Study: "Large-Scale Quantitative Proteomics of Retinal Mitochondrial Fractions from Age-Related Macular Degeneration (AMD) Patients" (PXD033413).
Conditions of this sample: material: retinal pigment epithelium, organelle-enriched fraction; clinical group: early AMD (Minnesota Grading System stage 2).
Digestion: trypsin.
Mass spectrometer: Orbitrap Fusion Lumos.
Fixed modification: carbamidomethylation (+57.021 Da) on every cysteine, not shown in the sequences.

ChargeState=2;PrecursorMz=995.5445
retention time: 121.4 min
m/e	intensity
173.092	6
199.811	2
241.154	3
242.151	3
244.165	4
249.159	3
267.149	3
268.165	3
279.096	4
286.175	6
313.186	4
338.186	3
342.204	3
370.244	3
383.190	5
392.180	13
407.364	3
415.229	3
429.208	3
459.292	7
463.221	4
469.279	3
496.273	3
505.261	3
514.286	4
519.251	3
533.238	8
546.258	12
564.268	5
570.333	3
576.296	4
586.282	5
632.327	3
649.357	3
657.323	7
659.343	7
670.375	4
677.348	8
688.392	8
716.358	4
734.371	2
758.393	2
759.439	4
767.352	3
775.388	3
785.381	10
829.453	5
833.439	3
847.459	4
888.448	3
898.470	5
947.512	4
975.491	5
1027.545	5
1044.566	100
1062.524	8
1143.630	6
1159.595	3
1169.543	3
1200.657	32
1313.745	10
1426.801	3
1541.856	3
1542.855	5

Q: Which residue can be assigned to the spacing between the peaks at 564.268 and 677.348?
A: Taking the difference yields 113.080, in agreement with leucine or isoleucine (L/I), residue mass 113.084.

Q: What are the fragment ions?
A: {"b(2)": 173.092, "int. QI": 242.151, "b(3)-H2O": 268.165, "int. YD": 279.096, "b(3)": 286.175, "int. AQI": 313.186, "int. DLL": 342.204, "y(3)-H2O": 370.244, "int. LYD": 392.180, "int. TQAQ": 429.208, "y(4)": 459.292, "int. ALYD": 463.221, "b(5)-H2O": 546.258, "b(5)": 564.268, "y(5)-NH3": 570.333, "int. PSTATQ": 586.282, "a(6)": 649.357, "b(6)-H2O": 659.343, "b(6)": 677.348, "y(6)": 688.392, "y(7)": 759.439, "b(8)-H2O": 829.453, "b(8)": 847.459, "y(9)": 947.512, "y(10)-NH3": 1027.545, "y(10)": 1044.566, "y(11)": 1143.630, "y(12)": 1200.657, "y(13)": 1313.745, "y(14)": 1426.801, "y(15)": 1541.856, "y(15) M+1": 1542.855}

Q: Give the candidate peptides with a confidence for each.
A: TALYDLLGVPSTATQAQIK [99%]

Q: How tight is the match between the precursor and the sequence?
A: theoretical_mz=995.5464; error=-1.9 ppm.

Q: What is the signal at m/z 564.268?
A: The peak at m/z 564.268 is the ion b(5), which here means the first 5 residues (TALYD), charge 1+.

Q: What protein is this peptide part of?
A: DnaJ homolog subfamily C member 30, mitochondrial (DNAJC30, Q96LL9), residues 48 to 66.